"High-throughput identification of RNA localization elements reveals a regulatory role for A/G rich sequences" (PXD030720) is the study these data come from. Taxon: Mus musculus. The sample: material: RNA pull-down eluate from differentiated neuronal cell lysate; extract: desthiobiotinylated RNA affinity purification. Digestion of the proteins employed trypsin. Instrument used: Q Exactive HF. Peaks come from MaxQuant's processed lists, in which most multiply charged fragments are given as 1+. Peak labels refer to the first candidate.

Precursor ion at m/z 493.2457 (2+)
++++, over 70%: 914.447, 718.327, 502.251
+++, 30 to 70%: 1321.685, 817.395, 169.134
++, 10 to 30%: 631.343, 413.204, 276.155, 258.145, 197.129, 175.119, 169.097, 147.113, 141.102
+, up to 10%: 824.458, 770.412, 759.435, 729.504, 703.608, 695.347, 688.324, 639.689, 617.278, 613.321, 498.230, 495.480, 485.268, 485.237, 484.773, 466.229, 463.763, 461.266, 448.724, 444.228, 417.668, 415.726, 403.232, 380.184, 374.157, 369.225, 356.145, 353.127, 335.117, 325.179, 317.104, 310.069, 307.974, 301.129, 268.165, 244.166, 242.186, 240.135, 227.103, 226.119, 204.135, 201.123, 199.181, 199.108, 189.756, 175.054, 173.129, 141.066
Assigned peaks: 147.113: y1 +K, 276.155: y2 +E, 502.251: y4 +PE, 617.278: y5 +D, 718.327: y6 +T, 817.395: y7 +V, 914.447: y8 +P, 169.097: b2 +AP, 268.165: b3 +V, 258.145: y2-H2O, 448.724: y8-H2O^2, 466.229: b5-H2O, 141.102: a2, 169.134: int(PV-CO), 173.129: int(VT-CO), 197.129: int(PV), 199.108: int(PE-CO), 201.123: int(VT), 227.103: int(PE), 356.145: int(PEE), 413.204: int(PVTD)
Proposed peptide: APVTDPEEK, 99%
PTMs: none | Calculated mass: 984.4764 Da | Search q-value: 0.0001 | Protein: Sister chromatid cohesion protein PDS5 homolog B (Pds5b, Q4VA53) | Neutral mass: 984.477 Da